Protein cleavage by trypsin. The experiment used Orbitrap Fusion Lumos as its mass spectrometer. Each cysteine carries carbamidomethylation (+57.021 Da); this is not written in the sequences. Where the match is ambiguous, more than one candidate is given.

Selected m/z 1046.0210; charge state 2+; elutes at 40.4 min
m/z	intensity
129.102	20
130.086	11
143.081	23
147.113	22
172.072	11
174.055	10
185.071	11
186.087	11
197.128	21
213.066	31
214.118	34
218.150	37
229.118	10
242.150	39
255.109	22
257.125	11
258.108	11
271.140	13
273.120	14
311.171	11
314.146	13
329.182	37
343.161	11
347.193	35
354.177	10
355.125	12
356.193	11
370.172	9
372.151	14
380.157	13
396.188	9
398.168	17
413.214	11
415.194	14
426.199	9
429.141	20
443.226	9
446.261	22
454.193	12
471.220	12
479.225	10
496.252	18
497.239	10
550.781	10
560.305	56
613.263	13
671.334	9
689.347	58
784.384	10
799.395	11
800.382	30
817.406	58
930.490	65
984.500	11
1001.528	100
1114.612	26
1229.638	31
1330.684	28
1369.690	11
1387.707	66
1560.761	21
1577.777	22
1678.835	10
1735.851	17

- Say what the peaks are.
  {"147.11": "y1 +K", "218.15": "y2 +A", "347.19": "y3 +E", "446.26": "y4 +V", "560.31": "y5 +N", "689.35": "y6 +E", "817.41": "y7 +Q", "930.49": "y8 +L", "1001.53": "y9 +A", "1114.61": "y10 +I", "1229.64": "y11 +D", "1330.68": "y12 +T", "1387.71": "y13 +G", "1577.78": "y14 +W[Trp->Kynurenin]", "1678.84": "y15 +T", "1735.85": "y16 +G", "143.08": "b2 +AA", "242.15": "b3 +V", "356.19": "b4 +N", "413.21": "b5 +G", "129.10": "y1-H2O", "130.09": "y1-NH3", "329.18": "y3-H2O", "671.33": "y6-H2O", "799.40": "y7-H2O", "800.38": "y7-NH3", "984.50": "y9-NH3", "1369.69": "y13-H2O", "1560.76": "y14-NH3", "396.19": "b5-NH3", "496.25": "b6-H2O", "497.24": "b6-NH3", "172.07": "NG internal", "214.12": "VN internal", "229.12": "DI internal", "255.11": "NGT-H2O internal", "258.11": "QE internal", "271.14": "VNG internal", "273.12": "NGT internal", "343.16": "ENV internal", "372.15": "QEN internal", "471.22": "QENV internal"}

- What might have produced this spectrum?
  AAVNGTW[Trp->Kynurenin]GTDIALQENVEAK (prob. 0.90)

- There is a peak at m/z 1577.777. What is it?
  The peak at m/z 1577.777 is y14: the last 14 residues (WGTDIALQENVEAK), charge 1+.